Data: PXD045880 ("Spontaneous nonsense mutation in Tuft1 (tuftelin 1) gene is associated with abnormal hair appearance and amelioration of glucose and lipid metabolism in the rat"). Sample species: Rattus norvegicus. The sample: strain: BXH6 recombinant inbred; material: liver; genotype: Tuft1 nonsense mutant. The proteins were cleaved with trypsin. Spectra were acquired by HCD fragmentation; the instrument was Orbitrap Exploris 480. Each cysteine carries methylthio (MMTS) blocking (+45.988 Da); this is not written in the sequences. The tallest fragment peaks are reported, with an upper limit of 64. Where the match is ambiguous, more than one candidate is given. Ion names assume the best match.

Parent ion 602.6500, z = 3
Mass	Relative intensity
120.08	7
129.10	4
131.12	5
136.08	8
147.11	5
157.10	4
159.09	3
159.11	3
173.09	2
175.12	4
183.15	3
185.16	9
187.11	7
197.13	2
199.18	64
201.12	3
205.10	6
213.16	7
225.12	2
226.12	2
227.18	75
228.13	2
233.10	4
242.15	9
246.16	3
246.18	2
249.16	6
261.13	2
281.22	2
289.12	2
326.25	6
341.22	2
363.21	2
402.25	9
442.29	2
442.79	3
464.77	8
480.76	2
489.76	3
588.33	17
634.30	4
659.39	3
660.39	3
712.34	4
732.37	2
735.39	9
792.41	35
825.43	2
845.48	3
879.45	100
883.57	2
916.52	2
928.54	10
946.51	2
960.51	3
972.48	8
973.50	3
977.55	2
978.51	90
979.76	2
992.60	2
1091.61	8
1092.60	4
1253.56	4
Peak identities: 120.08: imm(F) | 129.10: y(1)-H2O | 147.11: y(1) | 225.12: b(2)-NH3 | 242.15: b(2) | 246.18: y(2) | 341.22: b(3) | 732.37: y(6) | 946.51: y(8) | 1253.56: y(11)
Proposed peptide: LQVIVCSATLHSFDVK
Conf.: 90%
Alternatives: none found
Share of listed intensity explained: 6% | Bond coverage: 7 of 15 | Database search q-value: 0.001 | Taxon: Rattus norvegicus | Precursor neutral mass: 1804.928 Da | Order not fixed by the main ion series: L1-Q2, I4-V5, C6-A8, T9-L10, H11-D14
Probable co-eluting peptide: LLVSGFWGVAR, 2+, precursor 602.85. Ions: 175.12: y(1) | 227.18: b(2) | 246.16: y(2) | 326.25: b(3) | 402.25: y(4) | 588.33: y(5) | 735.39: y(6) | 792.41: y(7) | 879.45: y(8) | 978.51: y(9)